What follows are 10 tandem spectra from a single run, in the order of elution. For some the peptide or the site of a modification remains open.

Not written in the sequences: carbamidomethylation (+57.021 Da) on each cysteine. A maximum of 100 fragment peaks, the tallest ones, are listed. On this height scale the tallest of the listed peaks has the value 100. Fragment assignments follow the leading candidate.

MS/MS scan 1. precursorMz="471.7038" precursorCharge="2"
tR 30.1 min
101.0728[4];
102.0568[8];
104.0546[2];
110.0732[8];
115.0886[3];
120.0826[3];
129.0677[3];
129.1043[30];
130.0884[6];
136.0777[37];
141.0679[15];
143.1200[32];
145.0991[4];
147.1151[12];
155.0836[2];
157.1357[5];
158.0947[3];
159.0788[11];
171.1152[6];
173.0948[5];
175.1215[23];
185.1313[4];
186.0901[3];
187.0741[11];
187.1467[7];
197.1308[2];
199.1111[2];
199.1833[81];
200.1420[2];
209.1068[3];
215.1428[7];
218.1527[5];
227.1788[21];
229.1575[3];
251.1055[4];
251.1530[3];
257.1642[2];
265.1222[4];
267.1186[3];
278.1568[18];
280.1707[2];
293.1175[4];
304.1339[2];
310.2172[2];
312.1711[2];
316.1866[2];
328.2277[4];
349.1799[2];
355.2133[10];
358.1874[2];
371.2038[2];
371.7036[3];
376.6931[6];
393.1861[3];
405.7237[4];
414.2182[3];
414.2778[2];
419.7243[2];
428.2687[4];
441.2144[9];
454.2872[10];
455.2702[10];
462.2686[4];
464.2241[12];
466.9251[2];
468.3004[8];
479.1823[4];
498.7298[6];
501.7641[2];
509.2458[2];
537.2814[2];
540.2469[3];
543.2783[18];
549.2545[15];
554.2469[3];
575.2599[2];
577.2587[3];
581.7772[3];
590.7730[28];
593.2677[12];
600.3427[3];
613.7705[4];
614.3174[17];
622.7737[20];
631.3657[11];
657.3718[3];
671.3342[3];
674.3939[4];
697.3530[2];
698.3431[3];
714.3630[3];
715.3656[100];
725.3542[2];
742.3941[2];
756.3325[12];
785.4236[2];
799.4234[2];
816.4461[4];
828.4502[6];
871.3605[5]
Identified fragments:
147.1151: y1 +K
278.1568: y2 +M
393.1861: y3 +D
464.2241: y4 +A
593.2677: y5 +E
756.3325: y6 +Y
871.3605: y7 +D
187.0741: b2 +AD
479.1823: b4 +YE
129.1043: y1-H2O
130.0884: y1-NH3
575.2599: y5-H2O
159.0788: a2
102.0568: immonium E
104.0546: immonium M
136.0777: immonium Y
Ranking: {"ADYEADMK": "99%"}
Modified residues: none
Bond coverage: 7 of 7
Probable co-eluting peptide: KTLAGEGQYLHAK, charge 3, m/z 472.60; its peaks: y2 218.1527, y3 355.2133, b4 414.2778, y4 468.3004, b6 600.3427, y5 631.3657, b8 785.4236, y7 816.4461

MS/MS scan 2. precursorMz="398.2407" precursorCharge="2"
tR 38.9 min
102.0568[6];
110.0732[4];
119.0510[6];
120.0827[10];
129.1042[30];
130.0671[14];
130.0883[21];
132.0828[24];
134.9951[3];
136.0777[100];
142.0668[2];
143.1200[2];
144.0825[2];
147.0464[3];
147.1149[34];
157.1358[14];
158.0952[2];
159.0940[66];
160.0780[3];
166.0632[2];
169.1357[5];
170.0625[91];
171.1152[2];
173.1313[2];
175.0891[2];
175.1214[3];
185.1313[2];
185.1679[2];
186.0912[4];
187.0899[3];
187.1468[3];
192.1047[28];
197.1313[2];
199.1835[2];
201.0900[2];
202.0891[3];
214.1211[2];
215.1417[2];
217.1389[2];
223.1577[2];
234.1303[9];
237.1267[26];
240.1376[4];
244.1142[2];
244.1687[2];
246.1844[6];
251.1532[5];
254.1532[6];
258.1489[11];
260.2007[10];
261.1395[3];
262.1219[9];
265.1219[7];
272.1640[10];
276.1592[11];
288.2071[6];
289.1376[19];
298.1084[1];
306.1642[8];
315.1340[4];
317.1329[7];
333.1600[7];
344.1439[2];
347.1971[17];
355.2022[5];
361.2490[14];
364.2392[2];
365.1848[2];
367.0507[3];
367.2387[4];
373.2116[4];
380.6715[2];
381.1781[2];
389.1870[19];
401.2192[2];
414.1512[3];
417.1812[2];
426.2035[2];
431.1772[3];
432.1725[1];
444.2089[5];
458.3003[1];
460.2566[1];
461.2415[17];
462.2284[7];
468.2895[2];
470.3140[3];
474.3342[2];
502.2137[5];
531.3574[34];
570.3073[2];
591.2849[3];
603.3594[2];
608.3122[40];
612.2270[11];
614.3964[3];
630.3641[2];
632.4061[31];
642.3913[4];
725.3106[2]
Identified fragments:
147.1149: y1 +K
260.2007: y2 +L
361.2490: y3 +T
474.3342: y4 +I
531.3574: y5 +G
632.4061: y6 +T
265.1219: b2 +YT
129.1042: y1-H2O
130.0883: y1-NH3
614.3964: y6-H2O
237.1267: a2
254.1532: internal TGI-H2O
272.1640: internal TGI
373.2116: internal TGIT
136.0777: immonium Y
Ranking: {"YTGITLK": "99%"}
Modified residues: none
Bond coverage: 6 of 6

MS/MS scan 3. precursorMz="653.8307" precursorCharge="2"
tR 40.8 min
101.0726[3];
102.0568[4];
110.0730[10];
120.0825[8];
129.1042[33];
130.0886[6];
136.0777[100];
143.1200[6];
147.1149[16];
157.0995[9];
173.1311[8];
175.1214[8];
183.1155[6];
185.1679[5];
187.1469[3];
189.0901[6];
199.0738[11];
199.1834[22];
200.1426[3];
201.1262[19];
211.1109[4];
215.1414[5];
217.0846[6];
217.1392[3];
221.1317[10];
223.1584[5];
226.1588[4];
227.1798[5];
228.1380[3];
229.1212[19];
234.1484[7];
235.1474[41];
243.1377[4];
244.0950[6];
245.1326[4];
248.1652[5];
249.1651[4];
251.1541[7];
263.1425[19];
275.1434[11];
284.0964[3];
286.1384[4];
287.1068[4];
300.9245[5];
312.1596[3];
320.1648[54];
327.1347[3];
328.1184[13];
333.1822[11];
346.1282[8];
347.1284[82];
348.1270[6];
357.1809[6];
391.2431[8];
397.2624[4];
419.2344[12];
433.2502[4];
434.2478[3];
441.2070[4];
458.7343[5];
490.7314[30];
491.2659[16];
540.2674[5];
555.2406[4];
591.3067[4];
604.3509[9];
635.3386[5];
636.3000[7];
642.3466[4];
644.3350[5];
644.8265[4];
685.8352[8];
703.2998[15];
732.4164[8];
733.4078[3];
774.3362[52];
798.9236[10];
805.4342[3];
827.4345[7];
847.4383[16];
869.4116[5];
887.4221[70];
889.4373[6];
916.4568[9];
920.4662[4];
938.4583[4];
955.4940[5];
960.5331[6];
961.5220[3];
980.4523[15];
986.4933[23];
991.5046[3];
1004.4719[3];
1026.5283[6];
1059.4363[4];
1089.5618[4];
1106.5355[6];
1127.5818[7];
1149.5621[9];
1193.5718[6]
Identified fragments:
147.1149: y1 +K
234.1484: y2 +S
591.3067: y5 +EID
805.4342: y7 +TL
920.4662: y8 +D
991.5046: y9 +A
1106.5355: y10 +D
1193.5718: y11 +S
201.1262: b2 +LS
129.1042: y1-H2O
130.0886: y1-NH3
183.1155: b2-H2O
173.1311: a2
644.8265: prec-H2O 2+
102.0568: immonium E
Ranking: {"LSDADTLEIDSK": "90%", "DTELDQLGTASR picked at isotope +1": "5%"}
Different peptides fit this precursor.
Modified residues: none
Bond coverage: 8 of 11

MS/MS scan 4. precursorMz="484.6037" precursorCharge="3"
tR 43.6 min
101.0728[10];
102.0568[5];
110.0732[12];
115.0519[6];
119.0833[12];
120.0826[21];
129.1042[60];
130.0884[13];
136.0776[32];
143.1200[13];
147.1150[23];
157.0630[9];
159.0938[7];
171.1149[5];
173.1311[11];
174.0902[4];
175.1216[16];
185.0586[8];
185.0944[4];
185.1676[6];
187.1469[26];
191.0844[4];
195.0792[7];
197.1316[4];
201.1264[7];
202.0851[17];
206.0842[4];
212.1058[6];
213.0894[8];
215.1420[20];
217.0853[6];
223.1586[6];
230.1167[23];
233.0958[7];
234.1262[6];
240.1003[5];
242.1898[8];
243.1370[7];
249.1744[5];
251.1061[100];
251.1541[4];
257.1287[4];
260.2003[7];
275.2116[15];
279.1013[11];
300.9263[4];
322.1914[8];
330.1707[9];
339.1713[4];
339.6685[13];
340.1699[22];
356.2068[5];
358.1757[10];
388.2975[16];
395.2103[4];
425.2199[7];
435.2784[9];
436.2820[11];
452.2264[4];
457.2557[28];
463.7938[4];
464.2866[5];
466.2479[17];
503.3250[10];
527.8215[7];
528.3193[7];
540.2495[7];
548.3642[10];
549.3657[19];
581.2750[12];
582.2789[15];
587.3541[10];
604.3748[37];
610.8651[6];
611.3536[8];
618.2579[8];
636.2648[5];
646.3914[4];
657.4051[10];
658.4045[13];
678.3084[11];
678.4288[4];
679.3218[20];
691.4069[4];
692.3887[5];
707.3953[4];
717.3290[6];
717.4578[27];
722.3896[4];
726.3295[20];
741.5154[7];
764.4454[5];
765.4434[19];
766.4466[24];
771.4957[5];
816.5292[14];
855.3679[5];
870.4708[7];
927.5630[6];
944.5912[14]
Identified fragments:
147.1150: y1 +K
275.2116: y2 +K
388.2975: y3 +I
503.3250: y4 +D
604.3748: y5 +T
717.4578: y6 +I
816.5292: y7 +V
944.5912: y8 +Q
587.3541: y10 2+ +TQ
279.1013: b2 +DY
636.2648: b5 +TQQ
129.1042: y1-H2O
130.0884: y1-NH3
927.5630: y8-NH3
463.7938: y8-H2O 2+
464.2866: y8-NH3 2+
527.8215: y9-H2O 2+
528.3193: y9-NH3 2+
618.2579: b5-H2O
717.3290: b6-H2O
251.1061: a2
330.1707: internal ITD
358.1757: internal TQQ
101.0728: immonium Q
136.0776: immonium Y
Ranking: {"DYTQQVITDIKK": "99%"}
Modified residues: none
Bond coverage: 9 of 11

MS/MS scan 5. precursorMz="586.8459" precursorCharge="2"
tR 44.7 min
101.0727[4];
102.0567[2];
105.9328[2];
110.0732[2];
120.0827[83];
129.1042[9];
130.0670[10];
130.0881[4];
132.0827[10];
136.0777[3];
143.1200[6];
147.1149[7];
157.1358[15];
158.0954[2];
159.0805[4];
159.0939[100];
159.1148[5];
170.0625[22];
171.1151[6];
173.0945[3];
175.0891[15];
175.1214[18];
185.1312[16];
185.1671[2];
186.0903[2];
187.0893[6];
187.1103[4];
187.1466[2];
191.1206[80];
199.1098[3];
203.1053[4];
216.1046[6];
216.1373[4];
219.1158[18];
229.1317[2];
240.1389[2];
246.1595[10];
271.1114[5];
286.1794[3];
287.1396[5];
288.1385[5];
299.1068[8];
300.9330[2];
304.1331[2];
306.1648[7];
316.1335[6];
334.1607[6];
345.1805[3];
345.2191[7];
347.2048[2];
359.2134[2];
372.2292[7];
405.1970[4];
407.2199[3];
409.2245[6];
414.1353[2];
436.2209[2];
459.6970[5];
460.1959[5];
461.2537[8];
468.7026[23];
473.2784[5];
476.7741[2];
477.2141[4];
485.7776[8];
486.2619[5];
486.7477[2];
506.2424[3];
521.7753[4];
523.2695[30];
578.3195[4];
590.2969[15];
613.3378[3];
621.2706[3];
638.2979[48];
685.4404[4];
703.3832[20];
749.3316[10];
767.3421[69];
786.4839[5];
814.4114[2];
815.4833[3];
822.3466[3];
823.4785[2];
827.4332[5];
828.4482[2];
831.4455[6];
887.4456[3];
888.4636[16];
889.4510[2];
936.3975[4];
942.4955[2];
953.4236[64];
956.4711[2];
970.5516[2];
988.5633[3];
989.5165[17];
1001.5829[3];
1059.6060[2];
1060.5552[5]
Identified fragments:
175.1214: y1 +R
345.2191: y3 +LG
473.2784: y4 +Q
828.4482: b7
158.0954: y1-NH3
187.1466: a2
578.3195: prec-NH3 2+
Ranking: {"TIKLEDQLGR": "75%", "something unlisted": "25%"}

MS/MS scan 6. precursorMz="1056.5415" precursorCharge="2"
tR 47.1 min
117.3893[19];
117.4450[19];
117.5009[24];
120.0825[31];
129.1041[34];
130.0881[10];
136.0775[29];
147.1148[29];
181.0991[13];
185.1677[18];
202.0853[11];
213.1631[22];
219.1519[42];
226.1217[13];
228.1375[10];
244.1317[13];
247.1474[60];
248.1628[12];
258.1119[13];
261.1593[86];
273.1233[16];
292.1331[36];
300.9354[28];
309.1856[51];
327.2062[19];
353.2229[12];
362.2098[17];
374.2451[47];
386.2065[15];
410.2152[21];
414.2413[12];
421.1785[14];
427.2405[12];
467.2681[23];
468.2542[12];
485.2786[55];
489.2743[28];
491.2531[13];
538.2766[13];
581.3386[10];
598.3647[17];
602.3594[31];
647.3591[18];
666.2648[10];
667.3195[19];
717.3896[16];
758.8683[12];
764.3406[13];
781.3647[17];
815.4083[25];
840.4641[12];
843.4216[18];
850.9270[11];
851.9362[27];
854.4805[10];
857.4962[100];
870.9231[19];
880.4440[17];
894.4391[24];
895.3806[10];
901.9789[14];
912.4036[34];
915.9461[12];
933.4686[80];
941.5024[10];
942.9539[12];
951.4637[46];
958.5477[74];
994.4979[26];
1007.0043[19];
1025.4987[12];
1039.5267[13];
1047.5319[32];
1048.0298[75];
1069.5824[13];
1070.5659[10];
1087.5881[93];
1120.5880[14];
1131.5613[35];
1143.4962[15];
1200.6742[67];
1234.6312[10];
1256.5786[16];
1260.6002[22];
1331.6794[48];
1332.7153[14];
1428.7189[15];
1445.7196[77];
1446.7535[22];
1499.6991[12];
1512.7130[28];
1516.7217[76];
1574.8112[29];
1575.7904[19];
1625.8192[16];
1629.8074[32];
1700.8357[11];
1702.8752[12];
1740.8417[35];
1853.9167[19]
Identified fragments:
147.1148: y1 +K
248.1628: y2 +T
362.2098: y3 +N
491.2531: y4 +E
647.3591: y5 +R
857.4962: y7 +PL
958.5477: y8 +T
1087.5881: y9 +E
1200.6742: y10 +I
1574.8112: y13 +ENM
1702.8752: y14 +Q
851.9362: y14 2+
933.4686: y15 2+ +Y
1007.0043: y16 2+ +F
247.1474: b2 +VF
410.2152: b3 +Y
538.2766: b4 +Q
667.3195: b5 +E
781.3647: b6 +N
912.4036: b7 +M
1025.4987: b8 +I
129.1041: y1-H2O
130.0881: y1-NH3
840.4641: y7-NH3
941.5024: y8-NH3
1069.5824: y9-H2O
1070.5659: y9-NH3
1428.7189: y12-NH3
843.4216: y14-NH3 2+
764.3406: b6-NH3
895.3806: b7-NH3
219.1519: a2
1047.5319: prec-H2O 2+
1048.0298: prec-NH3 2+
258.1119: internal QE
292.1331: internal YQ
421.1785: internal YQE
120.0825: immonium F
136.0775: immonium Y
Ranking: {"VFYQENMIETPLRENTK": "99%"}
Modified residues: none
Bond coverage: 15 of 16

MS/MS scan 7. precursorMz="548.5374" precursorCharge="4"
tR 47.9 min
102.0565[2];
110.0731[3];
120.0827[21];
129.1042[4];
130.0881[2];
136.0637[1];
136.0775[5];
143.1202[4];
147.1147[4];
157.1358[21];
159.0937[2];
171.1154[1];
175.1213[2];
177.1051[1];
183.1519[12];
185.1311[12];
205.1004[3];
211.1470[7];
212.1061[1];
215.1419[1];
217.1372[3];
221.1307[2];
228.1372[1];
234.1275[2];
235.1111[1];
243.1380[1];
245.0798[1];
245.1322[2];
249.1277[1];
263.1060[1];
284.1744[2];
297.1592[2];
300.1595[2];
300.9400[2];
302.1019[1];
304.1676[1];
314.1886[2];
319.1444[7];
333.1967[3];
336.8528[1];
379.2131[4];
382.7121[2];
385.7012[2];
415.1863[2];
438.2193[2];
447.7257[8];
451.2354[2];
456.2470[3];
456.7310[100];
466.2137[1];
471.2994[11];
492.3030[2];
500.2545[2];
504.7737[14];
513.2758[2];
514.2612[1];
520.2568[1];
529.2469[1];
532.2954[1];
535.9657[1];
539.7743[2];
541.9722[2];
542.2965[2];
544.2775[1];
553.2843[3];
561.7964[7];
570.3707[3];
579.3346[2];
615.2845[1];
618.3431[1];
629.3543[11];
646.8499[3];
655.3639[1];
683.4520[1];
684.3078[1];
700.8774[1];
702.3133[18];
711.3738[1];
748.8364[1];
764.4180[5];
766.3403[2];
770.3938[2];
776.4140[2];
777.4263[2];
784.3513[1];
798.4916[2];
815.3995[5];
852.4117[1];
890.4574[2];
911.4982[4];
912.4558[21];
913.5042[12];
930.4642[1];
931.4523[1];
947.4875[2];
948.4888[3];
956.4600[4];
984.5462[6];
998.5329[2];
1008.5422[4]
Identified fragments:
175.1213: y1 +R
304.1676: y2 +E
451.2354: y3 +F
579.3346: y4 +K
764.4180: y6 +GQ
382.7121: y6 2+
456.2470: y7 2+ +F
1008.5422: y8 +P
504.7737: y8 2+
336.8528: y8 3+
561.7964: y9 2+ +N
618.3431: y10 2+ +I
646.8499: y11 2+ +G
711.3738: y12 2+ +E
379.2131: b3 +LQH
492.3030: b4 +L
655.3639: b5 +Y
770.3938: b6 +D
385.7012: b6 2+
956.4600: b8 +EG
553.2843: y9-NH3 2+
544.2775: prec-NH3 4+
302.1019: internal DEG
314.1886: internal GQK
529.2469: internal HLYD
102.0565: immonium E
110.0731: immonium H
120.0827: immonium F
136.0775: immonium Y
Ranking: {"LQHLYDEGINPFGQKFER": "99%"}
Modified residues: none
Bond coverage: 14 of 17
Probable co-eluting peptide: IADDLVPNIK, charge 2, m/z 549.32; its peaks: y1 147.1147, b2 185.1311, b3 300.1595, b4 415.1863, y4 471.2994, y5 570.3707, y6 683.4520, y9 984.5462

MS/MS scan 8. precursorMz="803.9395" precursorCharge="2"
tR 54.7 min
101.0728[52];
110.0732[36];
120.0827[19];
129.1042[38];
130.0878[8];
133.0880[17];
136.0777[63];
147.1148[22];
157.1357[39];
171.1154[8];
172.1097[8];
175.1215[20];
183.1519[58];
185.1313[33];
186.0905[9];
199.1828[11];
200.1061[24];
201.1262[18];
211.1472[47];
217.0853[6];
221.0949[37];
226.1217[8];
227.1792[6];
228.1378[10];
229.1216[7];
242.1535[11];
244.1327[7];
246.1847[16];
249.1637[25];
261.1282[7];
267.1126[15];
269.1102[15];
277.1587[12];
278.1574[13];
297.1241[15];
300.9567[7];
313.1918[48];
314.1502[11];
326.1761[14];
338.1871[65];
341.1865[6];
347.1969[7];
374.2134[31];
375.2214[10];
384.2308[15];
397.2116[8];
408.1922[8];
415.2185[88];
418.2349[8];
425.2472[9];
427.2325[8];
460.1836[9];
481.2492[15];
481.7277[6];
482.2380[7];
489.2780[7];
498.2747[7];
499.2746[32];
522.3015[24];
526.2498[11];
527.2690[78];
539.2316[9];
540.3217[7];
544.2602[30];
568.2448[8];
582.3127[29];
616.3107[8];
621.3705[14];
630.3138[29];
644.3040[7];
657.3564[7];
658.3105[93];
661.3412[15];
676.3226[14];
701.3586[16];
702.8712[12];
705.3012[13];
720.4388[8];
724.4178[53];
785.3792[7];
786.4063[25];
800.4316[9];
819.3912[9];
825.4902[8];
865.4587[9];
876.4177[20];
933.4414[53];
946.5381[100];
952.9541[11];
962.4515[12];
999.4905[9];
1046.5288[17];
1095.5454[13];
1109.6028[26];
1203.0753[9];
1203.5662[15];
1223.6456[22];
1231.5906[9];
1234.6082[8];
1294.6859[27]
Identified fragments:
147.1148: y1 +K
246.1847: y2 +V
522.3015: y4 +FE
621.3705: y5 +V
720.4388: y6 +V
425.2472: y7 2+ +E
946.5381: y8 +P
1109.6028: y9 +Y
1223.6456: y10 +N
1294.6859: y11 +A
185.1313: b2 +AL
313.1918: b3 +Q
384.2308: b4 +A
498.2747: b5 +N
661.3412: b6 +Y
129.1042: y1-H2O
130.0878: y1-NH3
702.8712: y12-H2O 2+
481.2492: b5-NH3
157.1357: a2
314.1502: internal QAN
326.1761: internal PEV
701.3586: internal PEVVFE
101.0728: immonium Q
120.0827: immonium F
136.0777: immonium Y
Ranking: {"ALQANYPEVVFEVK": "99%"}
Modified residues: none
Bond coverage: 11 of 13
Probable co-eluting peptide: GVAQALADSDAYSIIGGGDSAAAAEK, charge 3, m/z 803.40; its peaks: b3 228.1378, y3 347.1969, y4 418.2349, b6 540.3217, y9 819.3912, y10 876.4177, y11 933.4414, b11 999.4905, y12 1046.5288

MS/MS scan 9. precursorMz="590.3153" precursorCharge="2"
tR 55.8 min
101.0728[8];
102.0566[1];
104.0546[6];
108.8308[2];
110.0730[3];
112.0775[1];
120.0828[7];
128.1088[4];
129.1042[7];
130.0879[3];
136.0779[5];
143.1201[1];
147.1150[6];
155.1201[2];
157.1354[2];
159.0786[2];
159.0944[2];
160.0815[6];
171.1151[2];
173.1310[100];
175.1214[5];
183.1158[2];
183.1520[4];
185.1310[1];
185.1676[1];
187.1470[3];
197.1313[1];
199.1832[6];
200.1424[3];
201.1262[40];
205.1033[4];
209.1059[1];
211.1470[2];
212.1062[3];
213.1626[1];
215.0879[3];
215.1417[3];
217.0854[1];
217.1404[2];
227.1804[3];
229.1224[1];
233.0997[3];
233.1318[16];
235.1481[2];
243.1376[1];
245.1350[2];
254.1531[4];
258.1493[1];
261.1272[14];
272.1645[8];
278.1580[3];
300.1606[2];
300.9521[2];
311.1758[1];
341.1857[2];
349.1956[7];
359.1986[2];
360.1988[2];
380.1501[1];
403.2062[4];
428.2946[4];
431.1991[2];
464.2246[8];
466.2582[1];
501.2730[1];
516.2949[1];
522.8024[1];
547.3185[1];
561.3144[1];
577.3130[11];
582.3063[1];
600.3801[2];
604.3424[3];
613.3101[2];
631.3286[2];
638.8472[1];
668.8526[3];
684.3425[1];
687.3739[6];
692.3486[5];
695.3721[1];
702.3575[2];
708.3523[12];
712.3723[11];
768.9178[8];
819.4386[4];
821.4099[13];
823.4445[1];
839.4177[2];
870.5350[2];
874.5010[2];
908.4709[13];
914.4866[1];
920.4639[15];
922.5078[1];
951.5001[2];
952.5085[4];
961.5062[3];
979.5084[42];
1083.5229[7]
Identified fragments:
147.1150: y1 +K
278.1580: y2 +M
349.1956: y3 +A
464.2246: y4 +D
577.3130: y5 +I
708.3523: y6 +M
908.4709: y8 +SL
979.5084: y9 +A
201.1262: b2 +TV
272.1645: b3 +A
359.1986: b4 +S
129.1042: y1-H2O
130.0879: y1-NH3
261.1272: y2-NH3
961.5062: y9-H2O
183.1158: b2-H2O
254.1531: b3-H2O
341.1857: b4-H2O
173.1310: a2
143.1201: internal VA-CO
159.0786: internal AS
171.1151: internal VA
217.1404: internal LM-CO
229.1224: internal ID
245.1350: internal LM
258.1493: internal VAS
300.1606: internal IDA
403.2062: internal ASLM
431.1991: internal MIDA
104.0546: immonium M
Ranking: {"TVASLMIDAMK": "90%"}
Modified residues: none
Bond coverage: 9 of 10

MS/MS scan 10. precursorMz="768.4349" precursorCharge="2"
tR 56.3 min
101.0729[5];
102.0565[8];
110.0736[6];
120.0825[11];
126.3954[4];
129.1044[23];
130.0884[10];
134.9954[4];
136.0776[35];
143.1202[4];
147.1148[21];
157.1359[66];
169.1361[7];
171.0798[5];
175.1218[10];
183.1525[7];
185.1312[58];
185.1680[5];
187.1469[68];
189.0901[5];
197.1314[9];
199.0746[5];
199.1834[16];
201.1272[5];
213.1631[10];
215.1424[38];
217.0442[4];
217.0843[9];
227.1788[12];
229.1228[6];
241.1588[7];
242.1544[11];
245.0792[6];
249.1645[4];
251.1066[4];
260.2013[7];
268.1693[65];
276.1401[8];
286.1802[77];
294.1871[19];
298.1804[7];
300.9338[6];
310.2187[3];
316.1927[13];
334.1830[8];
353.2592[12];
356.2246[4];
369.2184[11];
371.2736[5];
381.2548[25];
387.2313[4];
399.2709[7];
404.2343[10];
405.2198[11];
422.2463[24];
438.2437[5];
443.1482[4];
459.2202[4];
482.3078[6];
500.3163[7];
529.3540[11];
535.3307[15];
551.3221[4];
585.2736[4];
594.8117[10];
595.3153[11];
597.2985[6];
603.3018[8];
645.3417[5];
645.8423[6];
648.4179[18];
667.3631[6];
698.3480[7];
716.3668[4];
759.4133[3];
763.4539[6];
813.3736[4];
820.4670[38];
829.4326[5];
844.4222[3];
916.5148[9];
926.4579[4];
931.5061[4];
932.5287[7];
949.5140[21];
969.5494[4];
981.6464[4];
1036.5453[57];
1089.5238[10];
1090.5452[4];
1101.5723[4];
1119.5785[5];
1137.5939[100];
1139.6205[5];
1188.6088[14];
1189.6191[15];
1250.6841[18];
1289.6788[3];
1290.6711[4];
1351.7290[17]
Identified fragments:
147.1148: y1 +K
294.1871: y2 +F
422.2463: y3 +Q
535.3307: y4 +L
648.4179: y5 +L
820.4670: y7 +GD
949.5140: y8 +E
1036.5453: y9 +S
1137.5939: y10 +T
1250.6841: y11 +I
1351.7290: y12 +T
185.1312: b2 +AI
286.1802: b3 +T
500.3163: b5 +IT
129.1044: y1-H2O
130.0884: y1-NH3
404.2343: y3-H2O
405.2198: y3-NH3
931.5061: y8-H2O
1119.5785: y10-H2O
667.3631: y12-H2O 2+
268.1693: b3-H2O
381.2548: b4-H2O
482.3078: b5-H2O
157.1359: a2
171.0798: internal TS-H2O
187.1469: internal IT-CO
189.0901: internal TS
197.1314: internal IT-H2O
199.0746: internal SE-H2O
199.1834: internal LL-CO
201.1272: internal DL-CO
215.1424: internal IT
217.0843: internal SE
227.1788: internal LL
229.1228: internal DL
242.1544: internal LQ
276.1401: internal QF
298.1804: internal TIT-H2O
316.1927: internal TIT
101.0729: immonium Q
102.0565: immonium E
120.0825: immonium F
Ranking: {"AITITSEGDLLQFK": "99%"}
Modified residues: none
Bond coverage: 11 of 13

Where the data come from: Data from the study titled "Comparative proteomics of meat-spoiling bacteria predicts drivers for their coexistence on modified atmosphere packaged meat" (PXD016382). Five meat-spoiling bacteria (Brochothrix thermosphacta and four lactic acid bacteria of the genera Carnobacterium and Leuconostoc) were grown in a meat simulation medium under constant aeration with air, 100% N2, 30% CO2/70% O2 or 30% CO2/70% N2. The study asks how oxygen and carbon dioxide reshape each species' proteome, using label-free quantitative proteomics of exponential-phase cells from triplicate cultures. Sample details: material: bacterial cells; medium: meat simulation medium; time: exponential growth phase. Digestion of the proteins employed trypsin. Instrument: Q Exactive HF-X; fragmentation: HCD.